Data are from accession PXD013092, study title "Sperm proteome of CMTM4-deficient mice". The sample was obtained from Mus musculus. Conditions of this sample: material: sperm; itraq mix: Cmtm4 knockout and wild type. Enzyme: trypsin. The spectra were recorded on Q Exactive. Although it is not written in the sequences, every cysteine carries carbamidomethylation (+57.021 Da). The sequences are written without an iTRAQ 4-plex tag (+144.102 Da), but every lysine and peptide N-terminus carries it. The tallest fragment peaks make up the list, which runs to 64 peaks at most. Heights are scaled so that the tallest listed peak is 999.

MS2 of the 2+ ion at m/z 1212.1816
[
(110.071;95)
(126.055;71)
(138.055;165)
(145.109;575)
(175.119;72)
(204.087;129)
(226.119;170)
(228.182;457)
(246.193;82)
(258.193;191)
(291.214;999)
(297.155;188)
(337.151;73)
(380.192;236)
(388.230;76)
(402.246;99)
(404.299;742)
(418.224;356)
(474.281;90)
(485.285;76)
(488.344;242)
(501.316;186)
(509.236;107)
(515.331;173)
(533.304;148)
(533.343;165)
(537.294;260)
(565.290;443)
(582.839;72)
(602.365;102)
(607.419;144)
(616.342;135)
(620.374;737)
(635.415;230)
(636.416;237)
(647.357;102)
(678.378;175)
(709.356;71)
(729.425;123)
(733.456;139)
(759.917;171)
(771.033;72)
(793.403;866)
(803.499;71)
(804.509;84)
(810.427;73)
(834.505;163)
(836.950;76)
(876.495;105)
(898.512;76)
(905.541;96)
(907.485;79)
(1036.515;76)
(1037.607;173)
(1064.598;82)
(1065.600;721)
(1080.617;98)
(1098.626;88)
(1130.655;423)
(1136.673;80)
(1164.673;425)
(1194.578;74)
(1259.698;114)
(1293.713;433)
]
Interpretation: LCFLDKVEPQATISEIK
Reliability: 0.99
Precursor error: -0.8 ppm
Intensity explained: 71%
Cleavages seen: 15 of 16
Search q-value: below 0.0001
Protein: Very-long-chain enoyl-CoA reductase (Tecr, Q9CY27)
Species: Mus musculus
Order not shown by the fragments: P9-Q10
Annotated peaks:
* 145.109 = whole tag
* 226.119 = internal PQ
* 258.193 = b1
* 291.214 = y1
* 297.155 = internal PQA
* 388.230 = internal DK
* 404.299 = y2
* 418.224 = b2
* 501.316 = internal LDK
* 515.331 = y3-H2O
* 533.343 = y3
* 537.294 = a3
* 565.290 = b3
* 602.365 = y4-H2O
* 616.342 = internal DKVE
* 620.374 = y4
* 647.357 = b8++
* 678.378 = b4
* 733.456 = y5
* 759.917 = b10++
* 793.403 = b5
* 834.505 = y6
* 836.950 = b12-H2O++
* 905.541 = y7
* 1037.607 = a6
* 1065.600 = b6
* 1130.655 = y9
* 1136.673 = a7
* 1164.673 = b7
* 1259.698 = y10
* 1293.713 = b8